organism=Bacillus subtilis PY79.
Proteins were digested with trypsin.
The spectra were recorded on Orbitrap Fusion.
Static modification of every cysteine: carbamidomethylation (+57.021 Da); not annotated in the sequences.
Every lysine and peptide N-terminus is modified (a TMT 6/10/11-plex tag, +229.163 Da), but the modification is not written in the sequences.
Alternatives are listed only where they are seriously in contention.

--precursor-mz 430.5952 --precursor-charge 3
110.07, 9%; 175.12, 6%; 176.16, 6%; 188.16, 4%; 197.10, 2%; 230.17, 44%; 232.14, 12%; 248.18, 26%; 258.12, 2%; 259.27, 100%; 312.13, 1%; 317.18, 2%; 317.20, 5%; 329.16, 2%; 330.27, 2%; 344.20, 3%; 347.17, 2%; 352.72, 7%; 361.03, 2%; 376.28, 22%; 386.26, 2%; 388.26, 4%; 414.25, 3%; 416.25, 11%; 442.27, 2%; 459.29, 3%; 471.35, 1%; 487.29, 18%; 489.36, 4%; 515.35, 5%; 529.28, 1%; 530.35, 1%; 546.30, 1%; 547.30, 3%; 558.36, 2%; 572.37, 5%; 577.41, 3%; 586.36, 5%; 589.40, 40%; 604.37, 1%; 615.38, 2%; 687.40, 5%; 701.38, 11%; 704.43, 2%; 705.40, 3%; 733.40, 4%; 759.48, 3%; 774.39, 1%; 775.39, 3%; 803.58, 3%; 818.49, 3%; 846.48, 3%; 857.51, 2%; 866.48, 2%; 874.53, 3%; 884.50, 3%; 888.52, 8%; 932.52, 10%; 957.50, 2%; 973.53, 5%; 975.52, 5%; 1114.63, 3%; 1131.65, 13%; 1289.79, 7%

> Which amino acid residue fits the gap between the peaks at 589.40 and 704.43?
Observed difference: 115.03. Matching residue: asparagine (N) with deamidation. Residue mass: 115.03.

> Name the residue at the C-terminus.
K, that is, lysine.

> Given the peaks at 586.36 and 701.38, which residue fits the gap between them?
The spacing of 115.02 matches asparagine (N) with deamidation, whose residue mass is 115.03.

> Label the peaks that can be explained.
230.17 intact tag; 329.16 int. N[Deamidated]GR; 344.20 y(4)-NH3^2; 352.72 y(4)^2; 376.28 y(1); 388.26 a(1); 416.25 b(1); 459.29 a(2); 487.29 b(2); 515.35 y(2)-NH3; 558.36 a(3); 572.37 y(3)-NH3; 586.36 b(3); 589.40 y(3); 687.40 y(4)-NH3; 701.38 b(4); 704.43 y(4); 857.51 y(6)-NH3; 874.53 y(6)

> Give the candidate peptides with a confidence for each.
- WAVN[Deamidated]GRK (99%)